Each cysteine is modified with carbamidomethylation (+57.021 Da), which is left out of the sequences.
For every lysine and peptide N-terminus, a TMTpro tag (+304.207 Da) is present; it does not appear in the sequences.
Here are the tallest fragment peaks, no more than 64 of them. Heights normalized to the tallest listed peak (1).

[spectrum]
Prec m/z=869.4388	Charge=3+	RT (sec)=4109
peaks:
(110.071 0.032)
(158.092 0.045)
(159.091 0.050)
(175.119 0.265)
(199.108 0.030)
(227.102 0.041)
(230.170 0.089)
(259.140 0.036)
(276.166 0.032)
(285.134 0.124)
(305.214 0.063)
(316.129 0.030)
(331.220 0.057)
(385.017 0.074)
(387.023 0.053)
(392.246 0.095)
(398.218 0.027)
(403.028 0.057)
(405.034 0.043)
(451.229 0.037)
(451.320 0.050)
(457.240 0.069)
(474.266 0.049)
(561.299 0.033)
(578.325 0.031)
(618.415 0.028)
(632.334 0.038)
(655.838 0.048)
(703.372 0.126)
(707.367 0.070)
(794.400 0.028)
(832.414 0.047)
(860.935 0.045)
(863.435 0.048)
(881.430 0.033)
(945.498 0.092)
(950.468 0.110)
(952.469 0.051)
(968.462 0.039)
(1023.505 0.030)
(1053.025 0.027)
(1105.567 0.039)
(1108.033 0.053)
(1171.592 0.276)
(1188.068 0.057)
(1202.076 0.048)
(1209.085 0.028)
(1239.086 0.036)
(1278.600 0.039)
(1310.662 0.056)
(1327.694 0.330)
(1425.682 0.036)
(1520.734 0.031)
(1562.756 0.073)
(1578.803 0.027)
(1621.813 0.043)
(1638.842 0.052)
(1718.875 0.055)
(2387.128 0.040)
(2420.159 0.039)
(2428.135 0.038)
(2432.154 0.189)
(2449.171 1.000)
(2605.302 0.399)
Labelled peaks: y1 = 175.119, y2 = 276.166, y4 = 474.266, y5 = 561.299, y6 = 632.334, y7 = 703.372, y8 = 832.414, y9 = 945.498, y11 = 1171.592, y12 = 1327.694, y15 = 1638.842, y16²⁺ = 863.435, y18²⁺ = 950.468, y20²⁺ = 1108.033, b1 = 392.246, b2 = 578.325, b3 = 707.367, b4 = 794.400, b5 = 881.430, b6 = 968.462, b14²⁺ = 952.469, b16²⁺ = 1023.505, y1-NH3 = 158.092, y2-NH3 = 259.140, y4-NH3 = 457.240, y12-NH3 = 1310.662, y12-NH3²⁺ = 655.838, y13-NH3 = 1425.682, y15-NH3 = 1621.813, internal PT = 199.108, internal PE = 227.102, internal WE = 316.129, immonium W = 159.091, whole tag = 305.214
Putative peptide: SWESSSPVDRPELEAASPTTR (very strong)
Calculated monoisotopic mass: 2605.2945 Da | Precursor mass error: +0.0 ppm | Explained intensity: 46% | Cleavages seen: 16 of 20 | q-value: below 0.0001 | From protein: Zinc finger C3HC-type protein 1 (Zc3hc1, Q80YV2) | Precursor neutral mass: 2605.295 Da | Order not shown by the fragments: P7-D9, P11-E12, P18-T19

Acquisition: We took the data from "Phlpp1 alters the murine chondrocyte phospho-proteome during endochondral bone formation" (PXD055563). The sample under study is from Mus musculus. Sample details: material: chondrocytes; extract: total protein (unenriched); fraction: 05. Protein digestion was performed with trypsin. Instrument used: Orbitrap Fusion Lumos.